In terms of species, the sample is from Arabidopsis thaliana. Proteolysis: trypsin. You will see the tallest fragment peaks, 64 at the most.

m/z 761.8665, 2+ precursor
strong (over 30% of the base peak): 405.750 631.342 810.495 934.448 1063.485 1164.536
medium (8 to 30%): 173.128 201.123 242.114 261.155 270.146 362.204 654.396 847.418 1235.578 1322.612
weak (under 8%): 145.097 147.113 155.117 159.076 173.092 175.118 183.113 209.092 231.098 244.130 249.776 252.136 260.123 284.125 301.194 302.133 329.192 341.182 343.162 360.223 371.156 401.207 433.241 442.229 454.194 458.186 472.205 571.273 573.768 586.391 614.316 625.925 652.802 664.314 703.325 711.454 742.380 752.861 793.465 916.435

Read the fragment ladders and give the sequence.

With a charge of 2+, the precursor at m/z 761.8665 amounts to 1521.718 Da as a neutral molecule.

y fragments, read from the C-terminus, starting with one water and one proton (19.018):
y1 147.113: +128.095 = K
y2 261.155: +114.042 = N
y3 362.204: +101.049 = T
y4 433.241: +71.037 = A
y6 631.342: +198.101 = a gap (could be P + T, in either order)
y8 847.418: +216.076 = a gap (could be C + L/I, or D + T, or E + S, in either order)
y9 934.448: +87.030 = S
y10 1063.485: +129.037 = E
y11 1164.536: +101.051 = T
y12 1235.578: +71.042 = A
y13 1322.612: +87.034 = S
From the final y ion to the whole peptide (MH+): 200.11 = a gap (could be L/I + S, or T + V, in either order)

Putting the steps together: (200.11 Da)SATES(216.076 Da)(198.101 Da)ATNK. This is not a full sequence.

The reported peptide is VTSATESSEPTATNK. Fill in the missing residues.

- VT: calculated 200.116, observed 200.11
- SE: calculated 216.075, observed 216.076
- PT: calculated 198.100, observed 198.101
The whole peptide comes to 1521.716 Da, against 1521.718 measured.

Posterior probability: 0.99
Annotated peaks: internal AT-CO 145.097 | y1 147.113 | internal SA 159.076 | internal AT 173.092 | a2 173.128 | b2-H2O 183.113 | b2 201.123 | internal TE 231.098 | internal TSA-H2O 242.114 | y2-NH3 244.130 | internal TSA 260.123 | y2 261.155 | b3-H2O 270.146 | internal ATE-H2O 284.125 | internal ATE 302.133 | b4-H2O 341.182 | y3 362.204 | y4 433.241 | b5-H2O 442.229 | b6-H2O 571.273 | y11-H2O²⁺ 573.768 | y6-NH3 614.316 | y6 631.342 | y13-H2O²⁺ 652.802 | y14-H2O²⁺ 703.325 | y7-H2O 742.380 | prec-H2O²⁺ 752.861 | y8 847.418 | y9-H2O 916.435 | y9 934.448 | y10 1063.485 | y11 1164.536 | y12 1235.578 | y13 1322.612